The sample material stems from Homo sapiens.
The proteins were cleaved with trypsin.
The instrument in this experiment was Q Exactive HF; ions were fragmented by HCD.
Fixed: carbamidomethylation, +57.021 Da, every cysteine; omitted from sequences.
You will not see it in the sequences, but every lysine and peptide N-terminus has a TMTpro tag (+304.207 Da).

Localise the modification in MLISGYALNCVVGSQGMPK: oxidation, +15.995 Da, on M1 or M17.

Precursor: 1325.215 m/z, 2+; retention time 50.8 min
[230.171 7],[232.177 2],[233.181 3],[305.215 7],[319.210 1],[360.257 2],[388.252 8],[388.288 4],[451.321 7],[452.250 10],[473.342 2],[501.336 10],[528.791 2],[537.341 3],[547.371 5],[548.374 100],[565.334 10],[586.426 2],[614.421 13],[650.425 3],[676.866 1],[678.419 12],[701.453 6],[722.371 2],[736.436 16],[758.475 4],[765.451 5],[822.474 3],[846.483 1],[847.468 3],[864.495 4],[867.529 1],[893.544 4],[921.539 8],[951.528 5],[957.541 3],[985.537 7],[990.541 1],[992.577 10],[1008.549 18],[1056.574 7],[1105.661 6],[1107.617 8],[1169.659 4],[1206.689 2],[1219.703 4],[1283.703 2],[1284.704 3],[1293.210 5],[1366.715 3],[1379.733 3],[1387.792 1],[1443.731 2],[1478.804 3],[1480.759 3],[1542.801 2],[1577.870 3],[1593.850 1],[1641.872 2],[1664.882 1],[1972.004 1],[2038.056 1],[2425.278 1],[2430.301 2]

Take b3 at 678.419, y4 at 736.436 and y7 at 1008.549: this evidence fits M1 and not M17. It sits on M1: M[Oxidation]LISGYALNCVVGSQGMPK.

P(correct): 99%
Peak annotations:
548.374: y2
1008.549: y7
736.436: y4
614.421: b3-CH4SO
678.419: b3
452.250: b1
565.334: b2
501.336: b2-CH4SO
992.577: b7-CH4SO
1107.617: y8
921.539: b6-CH4SO
1056.574: b7
985.537: b6
451.321: y1
305.215: cleaved tag
701.453: b4-CH4SO
1105.661: b8-CH4SO
951.528: y6
1293.210: prec-CH4SO²⁺
765.451: b4
758.475: b5-CH4SO
1169.659: b8
864.495: y5
1219.703: b9-CH4SO
847.468: y5-NH3
822.474: b5
1577.870: b12-CH4SO
1478.804: b11-CH4SO
957.541: a6
537.341: a2
650.425: a3
1284.704: b9 iso1
1366.715: y10
1480.759: y11
1379.733: b10-CH4SO
1283.703: b9
1206.689: y9
1641.872: b12
1443.731: b10
1542.801: b11
1664.882: y13
2038.056: b17-CH4SO
990.541: y7-H2O
1972.004: y16
1593.850: y12